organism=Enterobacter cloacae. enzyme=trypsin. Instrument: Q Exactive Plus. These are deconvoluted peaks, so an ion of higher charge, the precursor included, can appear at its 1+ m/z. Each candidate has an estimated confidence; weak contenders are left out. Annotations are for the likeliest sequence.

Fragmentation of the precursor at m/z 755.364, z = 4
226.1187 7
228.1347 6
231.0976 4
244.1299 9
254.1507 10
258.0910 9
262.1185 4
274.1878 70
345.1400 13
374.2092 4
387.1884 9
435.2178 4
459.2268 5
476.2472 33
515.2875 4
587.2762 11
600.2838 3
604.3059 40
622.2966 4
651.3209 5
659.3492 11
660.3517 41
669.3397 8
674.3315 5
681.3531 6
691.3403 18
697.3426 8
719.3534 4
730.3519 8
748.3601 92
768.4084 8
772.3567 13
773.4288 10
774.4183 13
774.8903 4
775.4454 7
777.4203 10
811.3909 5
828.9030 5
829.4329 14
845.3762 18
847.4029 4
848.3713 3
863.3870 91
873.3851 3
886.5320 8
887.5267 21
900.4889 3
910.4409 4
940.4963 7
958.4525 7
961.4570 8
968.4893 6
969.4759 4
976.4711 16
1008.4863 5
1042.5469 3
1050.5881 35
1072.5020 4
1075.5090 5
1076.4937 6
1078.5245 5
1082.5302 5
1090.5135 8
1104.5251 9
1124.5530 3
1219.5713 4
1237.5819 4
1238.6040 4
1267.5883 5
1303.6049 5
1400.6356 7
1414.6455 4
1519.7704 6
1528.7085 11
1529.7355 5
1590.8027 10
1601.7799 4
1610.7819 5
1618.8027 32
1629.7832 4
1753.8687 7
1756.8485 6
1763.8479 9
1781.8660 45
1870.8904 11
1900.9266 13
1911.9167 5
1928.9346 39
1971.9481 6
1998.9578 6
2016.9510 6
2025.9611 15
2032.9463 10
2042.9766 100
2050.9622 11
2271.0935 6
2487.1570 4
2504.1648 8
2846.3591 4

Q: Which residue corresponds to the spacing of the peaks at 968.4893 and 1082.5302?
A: The interval measures 114.0409 and matches asparagine (N), residue mass 114.0429.

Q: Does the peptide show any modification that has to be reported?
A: Yes, list carbamidomethylation on C7.

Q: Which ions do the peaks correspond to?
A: b18 (2042.98); y7 (748.36); y8 (863.39); y2 (274.19); b16 (1781.87); y5 (604.31); b17 (1928.93); y4 (476.25); b15 (1618.80); y6 (691.34); y8-H2O (845.38); y9 (976.47); b18-NH3 (2025.96); y18 (2050.96); y5-NH3 (587.28); b3-H2O (254.15); a15 (1590.80); y18-H2O (2032.95); b4 (387.19); b16-H2O (1763.85); internal PC(cam) (258.09); internal DK (244.13); y22 (2504.16); y10 (1090.51); b13-NH3^2 (697.34); y7-H2O (730.35); a9 (940.50); y9-H2O (958.45); y12 (1400.64); a16 (1753.87); b9 (968.49); internal NL (228.13); b20 (2271.09); b10 (1082.53); b17-NH3 (1911.92); y19^2 (1075.51); internal FN (262.12); y25 (2846.36); y22-NH3 (2487.16); b19^3 (719.35); y11-H2O (1219.57); b15-NH3 (1601.78); b5 (515.29); y11 (1237.58); b8^2 (435.22); y10-H2O (1072.50)

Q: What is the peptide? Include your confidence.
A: ATVDKPC(cam)PVNLTNHAYFNLDGSQSDVR, 99%

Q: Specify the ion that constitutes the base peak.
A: The ion b18 accounts for m/z 2042.9766: the first 18 residues (ATVDKPCPVNLTNHAYFN), charge 1+.